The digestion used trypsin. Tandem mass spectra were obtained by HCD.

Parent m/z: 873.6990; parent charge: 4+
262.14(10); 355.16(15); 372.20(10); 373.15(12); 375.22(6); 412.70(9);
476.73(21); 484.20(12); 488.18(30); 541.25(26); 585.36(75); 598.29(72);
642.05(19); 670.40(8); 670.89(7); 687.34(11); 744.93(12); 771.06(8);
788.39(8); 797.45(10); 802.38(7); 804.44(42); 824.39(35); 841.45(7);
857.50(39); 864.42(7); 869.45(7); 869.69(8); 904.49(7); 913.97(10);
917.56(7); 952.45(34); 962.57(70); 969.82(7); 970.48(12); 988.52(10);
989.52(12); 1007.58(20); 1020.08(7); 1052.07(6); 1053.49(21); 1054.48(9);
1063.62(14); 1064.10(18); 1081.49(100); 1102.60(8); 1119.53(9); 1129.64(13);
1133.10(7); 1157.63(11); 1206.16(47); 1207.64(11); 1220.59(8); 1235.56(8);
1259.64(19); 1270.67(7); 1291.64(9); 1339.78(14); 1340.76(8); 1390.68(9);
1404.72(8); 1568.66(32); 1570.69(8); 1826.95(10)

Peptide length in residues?
It has 31 residues.

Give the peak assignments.
mz,ion
262.14,y2
355.16,int(QPE)
372.20,b3
375.22,y3
412.70,b7(2+)
476.73,b8(2+)
484.20,int(EPEQ)
488.18,int(PGMSD)
541.25,b9(2+)
585.36,y5
598.29,b5
642.05,y17(3+)
744.93,y13(2+)
797.45,y7
804.44,y22(3+)
824.39,b7
857.50,y15(2+)
869.45,prec-17(4+)
952.45,b8
962.57,y17(2+)
969.82,b26(3+)
1007.58,y9
1020.08,y18(2+)
1053.49,a9
1081.49,b9
1157.63,y21(2+)
1206.16,y22(2+)
1235.56,b11
1270.67,y23(2+)
1291.64,b23(2+)
1568.66,b14

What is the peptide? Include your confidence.
SRQPEPEQEPGMSDPLPKPLRDPLPDPLLDK
Confidence: near certain

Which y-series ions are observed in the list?
y2, y3, y5, y7, y9, y13, y15, y17, y18, y21, y22 and y23.

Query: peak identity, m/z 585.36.
At m/z 585.36: y5, corresponding to the last 5 residues (PLLDK), charge 1+.

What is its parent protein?
Pulmonary surfactant-associated protein B (SFTPB, P07988), residues 145 to 175.